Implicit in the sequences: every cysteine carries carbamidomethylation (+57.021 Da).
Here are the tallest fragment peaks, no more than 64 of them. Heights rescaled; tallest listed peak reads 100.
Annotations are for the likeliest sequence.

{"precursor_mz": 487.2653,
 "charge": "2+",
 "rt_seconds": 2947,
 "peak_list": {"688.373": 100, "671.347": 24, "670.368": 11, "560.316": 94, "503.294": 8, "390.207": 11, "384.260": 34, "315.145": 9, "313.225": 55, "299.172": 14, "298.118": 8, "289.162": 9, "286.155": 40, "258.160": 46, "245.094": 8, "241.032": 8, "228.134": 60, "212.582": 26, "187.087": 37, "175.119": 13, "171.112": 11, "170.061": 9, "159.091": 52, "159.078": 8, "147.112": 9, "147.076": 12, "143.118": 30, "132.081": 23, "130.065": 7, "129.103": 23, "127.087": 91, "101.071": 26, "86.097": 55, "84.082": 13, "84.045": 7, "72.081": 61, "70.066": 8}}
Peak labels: {"y1+ +R": 175.119, "y3+ +GG": 289.162, "y4+ +T": 390.207, "y5+ +L": 503.294, "y6+ +G": 560.316, "y7+ +Q": 688.373, "b2+ +VW": 286.155, "y7-H2O+": 670.368, "y7-NH3+": 671.347, "a2+": 258.160, "internal GL-CO": 143.118, "internal TG": 159.078, "internal GL": 171.112, "internal QGL": 299.172, "internal WQ": 315.145, "Imm-V": 72.081, "Imm-Q-NH3": 84.045, "Imm-L/I": 86.097, "Imm-Q": 101.071, "Imm-W": 159.091}
Putative peptide: VWQGLTGGR
Match probability: 0.99
PTMs: none | Formula: C43H68N14O12 | Precursor error: +2.0 ppm | Intensity explained: 59% | Cleavages seen: 6 of 8 | Observed mass: 972.516 Da

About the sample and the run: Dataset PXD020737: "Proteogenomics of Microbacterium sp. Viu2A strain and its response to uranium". Biological source: Microbacterium sp. Recorded for this sample: strain: Viu2A. Peptides were generated by digestion with trypsin. The instrument in this experiment was Q Exactive HF.